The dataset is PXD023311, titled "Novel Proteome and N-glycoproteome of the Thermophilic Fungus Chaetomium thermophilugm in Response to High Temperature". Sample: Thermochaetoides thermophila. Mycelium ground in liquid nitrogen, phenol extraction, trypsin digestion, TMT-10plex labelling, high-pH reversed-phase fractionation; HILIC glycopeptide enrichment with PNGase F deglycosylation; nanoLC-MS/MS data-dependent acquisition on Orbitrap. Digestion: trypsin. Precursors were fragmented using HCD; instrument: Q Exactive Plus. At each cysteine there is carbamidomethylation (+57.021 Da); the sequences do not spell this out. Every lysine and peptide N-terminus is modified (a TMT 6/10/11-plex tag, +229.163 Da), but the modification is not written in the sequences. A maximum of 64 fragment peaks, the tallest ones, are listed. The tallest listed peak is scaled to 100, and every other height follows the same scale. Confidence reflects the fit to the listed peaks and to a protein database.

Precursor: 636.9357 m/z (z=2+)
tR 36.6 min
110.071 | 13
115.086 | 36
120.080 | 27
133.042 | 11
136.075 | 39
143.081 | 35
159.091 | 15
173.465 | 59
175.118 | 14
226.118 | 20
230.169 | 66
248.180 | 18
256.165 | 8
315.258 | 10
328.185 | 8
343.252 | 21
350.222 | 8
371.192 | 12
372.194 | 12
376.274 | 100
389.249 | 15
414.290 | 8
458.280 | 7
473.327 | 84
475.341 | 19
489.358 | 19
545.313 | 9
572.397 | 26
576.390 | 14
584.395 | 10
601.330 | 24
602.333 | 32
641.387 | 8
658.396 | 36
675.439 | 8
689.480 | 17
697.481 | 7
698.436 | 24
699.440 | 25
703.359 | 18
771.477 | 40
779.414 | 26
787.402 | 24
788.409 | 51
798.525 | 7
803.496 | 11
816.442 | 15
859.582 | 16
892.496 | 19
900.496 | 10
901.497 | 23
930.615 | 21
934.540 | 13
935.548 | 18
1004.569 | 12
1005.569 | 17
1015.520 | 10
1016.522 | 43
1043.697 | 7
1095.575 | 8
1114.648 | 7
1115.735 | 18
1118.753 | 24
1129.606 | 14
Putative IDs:
#1 LAGILTVK 0.99
Modified residues: only the fixed ones | Elemental formula: C54[13C]8H111N11[15N]2O14 | Calculated mass: 1271.8583 Da | Matched intensity: 23% | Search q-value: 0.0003 | Protein's organism: Chaetomium thermophilum | Precursor neutral mass: 1271.857 Da | Order not fixed by the main ion series: G3-I4
Explained peaks:
| m/z | ion |
|---|---|
| 376.274 | y1 |
| 230.169 | cleaved tag |
| 343.252 | b1 |
| 930.615 | y7 |
| 475.341 | y2 |
| 689.480 | y4 |
| 859.582 | y6 |
| 576.390 | y3 |
| 584.395 | b4 |
| 315.258 | a1 |
| 414.290 | b2 |
| 798.525 | b6 |
| 697.481 | b5 |
Looks chimeric with: EVSLLYCLPQPK [z=3] - b2 458.280, y2 473.327, b3 545.313, b4 658.396, y4 698.436, b5 771.477, b6 934.540